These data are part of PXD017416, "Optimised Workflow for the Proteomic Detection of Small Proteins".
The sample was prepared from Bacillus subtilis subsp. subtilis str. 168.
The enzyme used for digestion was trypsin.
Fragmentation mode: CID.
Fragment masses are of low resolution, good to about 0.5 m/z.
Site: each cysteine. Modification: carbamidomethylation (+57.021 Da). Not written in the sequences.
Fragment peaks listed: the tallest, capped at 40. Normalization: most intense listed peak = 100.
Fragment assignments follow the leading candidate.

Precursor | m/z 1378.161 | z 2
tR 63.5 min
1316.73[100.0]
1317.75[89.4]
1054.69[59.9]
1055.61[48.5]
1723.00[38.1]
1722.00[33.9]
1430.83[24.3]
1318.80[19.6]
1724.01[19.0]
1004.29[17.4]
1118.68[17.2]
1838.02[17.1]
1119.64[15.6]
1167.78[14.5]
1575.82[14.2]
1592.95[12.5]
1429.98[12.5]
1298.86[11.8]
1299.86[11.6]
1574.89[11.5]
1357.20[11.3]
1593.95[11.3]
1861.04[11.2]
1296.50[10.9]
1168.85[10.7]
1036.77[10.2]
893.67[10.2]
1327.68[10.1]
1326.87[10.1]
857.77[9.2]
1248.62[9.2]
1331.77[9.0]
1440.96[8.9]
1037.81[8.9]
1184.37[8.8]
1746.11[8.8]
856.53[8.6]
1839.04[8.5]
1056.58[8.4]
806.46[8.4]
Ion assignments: 1118.68 = y9; 1316.73 = y11; 1429.98 = y12; 1592.95 = y13; 1722.00 = y14; 1004.29 = y17^2; 1574.89 = y13-H2O; 1575.82 = y13-NH3; 1317.75 = y11 isotope; 1593.95 = y13 isotope; 1723.00 = y14 isotope
Sequence: IFELMDAVDEYIPTPERDTEKPF
Reliability: strong
Modifications: none | Calculated monoisotopic mass: 2754.3098 Da | Share of listed intensity explained: 46% | Backbone bonds with an ion: 6 of 22 | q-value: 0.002 | From protein: Elongation factor Tu (tuf, P33166) | Protein's organism: Bacillus subtilis | Peptide ends: one end was not made by the enzyme | Order not fixed by the main ion series: I1-D6, A7-D9, P13-T14, P15-F23